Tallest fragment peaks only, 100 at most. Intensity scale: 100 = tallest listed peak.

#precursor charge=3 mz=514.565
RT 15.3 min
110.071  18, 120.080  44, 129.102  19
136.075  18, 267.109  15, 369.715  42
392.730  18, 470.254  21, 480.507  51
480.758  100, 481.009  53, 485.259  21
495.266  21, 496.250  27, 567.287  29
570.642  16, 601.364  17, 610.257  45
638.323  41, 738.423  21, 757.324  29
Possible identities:
#1 HEQSAGFM[Oxidation]AATYGR (90%)
Monoisotopic mass: 1540.6729 Da
Fragment annotation:
110.071,H immonium
120.080,F immonium
136.075,Y immonium
267.109,b2
496.250,y4
567.287,y5
610.257,b6
638.323,y6
757.324,b7

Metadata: Experimental condition: material: biological traces on historical clothing; extract: SDS-PAGE single band, trypsin digest. Digestion enzyme: trypsin. MS used: Orbitrap Astral.